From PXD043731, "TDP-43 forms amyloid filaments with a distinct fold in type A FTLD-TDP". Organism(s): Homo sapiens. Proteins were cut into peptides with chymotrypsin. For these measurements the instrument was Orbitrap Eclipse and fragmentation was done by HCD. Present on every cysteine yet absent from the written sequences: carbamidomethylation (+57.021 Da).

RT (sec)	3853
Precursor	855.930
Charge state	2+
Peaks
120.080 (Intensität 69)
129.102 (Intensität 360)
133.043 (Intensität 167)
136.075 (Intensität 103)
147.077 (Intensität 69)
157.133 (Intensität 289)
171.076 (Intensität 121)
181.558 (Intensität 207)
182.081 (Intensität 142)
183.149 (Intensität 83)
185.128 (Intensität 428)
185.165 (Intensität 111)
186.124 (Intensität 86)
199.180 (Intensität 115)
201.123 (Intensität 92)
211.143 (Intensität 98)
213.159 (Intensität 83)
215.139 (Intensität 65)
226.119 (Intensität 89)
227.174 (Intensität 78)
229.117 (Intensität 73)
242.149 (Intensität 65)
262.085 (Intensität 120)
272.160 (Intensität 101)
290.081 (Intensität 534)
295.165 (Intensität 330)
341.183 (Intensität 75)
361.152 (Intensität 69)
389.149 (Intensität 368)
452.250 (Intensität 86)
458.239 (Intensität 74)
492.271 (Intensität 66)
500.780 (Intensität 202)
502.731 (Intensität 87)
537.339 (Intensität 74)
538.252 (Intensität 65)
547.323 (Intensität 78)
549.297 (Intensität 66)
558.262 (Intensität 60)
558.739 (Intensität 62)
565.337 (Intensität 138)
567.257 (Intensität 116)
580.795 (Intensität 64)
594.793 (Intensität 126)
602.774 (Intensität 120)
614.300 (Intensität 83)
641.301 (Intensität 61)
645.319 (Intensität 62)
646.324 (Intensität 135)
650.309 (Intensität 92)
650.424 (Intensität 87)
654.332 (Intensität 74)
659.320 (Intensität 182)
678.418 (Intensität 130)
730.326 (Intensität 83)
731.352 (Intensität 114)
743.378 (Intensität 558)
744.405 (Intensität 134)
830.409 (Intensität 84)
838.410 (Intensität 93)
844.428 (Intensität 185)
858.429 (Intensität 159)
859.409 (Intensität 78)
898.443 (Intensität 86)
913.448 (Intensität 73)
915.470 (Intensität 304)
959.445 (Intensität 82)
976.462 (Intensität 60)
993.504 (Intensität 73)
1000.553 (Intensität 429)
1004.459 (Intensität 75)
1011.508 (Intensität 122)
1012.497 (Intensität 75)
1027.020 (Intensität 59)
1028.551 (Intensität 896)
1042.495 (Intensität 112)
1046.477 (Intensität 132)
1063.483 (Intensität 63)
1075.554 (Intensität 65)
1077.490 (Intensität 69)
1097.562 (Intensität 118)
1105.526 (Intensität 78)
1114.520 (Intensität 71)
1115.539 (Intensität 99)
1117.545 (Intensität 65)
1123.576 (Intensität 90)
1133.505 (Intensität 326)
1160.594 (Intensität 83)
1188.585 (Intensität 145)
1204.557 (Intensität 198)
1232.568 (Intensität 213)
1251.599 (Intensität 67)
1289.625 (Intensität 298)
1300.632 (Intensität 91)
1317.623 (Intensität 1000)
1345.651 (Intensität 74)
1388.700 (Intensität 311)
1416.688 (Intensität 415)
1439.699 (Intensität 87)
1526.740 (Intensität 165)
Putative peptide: LASSTQRNGICEVLY
Match confidence: 0.99
Mods: only the fixed ones | Elemental formula: C72H119N21O25S | Intensity explained: 48% | Bond coverage: 12 of 14 | Source protein: AP-3 complex subunit delta-1 (AP3D1, O14617) | Residues: 469-483 | Observed mass: 1709.845 Da | Stretches of unproven order: L1-A2, S4-T5
Assigned peaks: 1317.623 -> b(12)+, 1028.551 -> b(10)+, 1000.553 -> a(10)+, 185.128 -> b(2)+, 1416.688 -> b(13)+, 389.149 -> CEV internal, 295.165 -> y(2)+, 1388.700 -> a(13)+, 915.470 -> b(9)+, 1289.625 -> a(12)+, 157.133 -> a(2)+, 659.320 -> b(12)++, 133.043 -> immonium C(cam), 1526.740 -> y(13)+, 858.429 -> b(8)+, 1188.585 -> b(11)+, 182.081 -> y(1)+, 744.405 -> b(7)+, 594.793 -> b(11)++, 1011.508 -> b(10)-NH3+, 136.075 -> immonium Y, 272.160 -> b(3)+, 650.309 -> b(12)-H2O++, 1123.576 -> y(9)+, 1439.699 -> y(12)+, 898.443 -> b(9)-NH3+, 1160.594 -> a(11)+, 1105.526 -> y(9)-H2O+, 341.183 -> b(4)-H2O+, 458.239 -> b(9)++, 1251.599 -> y(10)+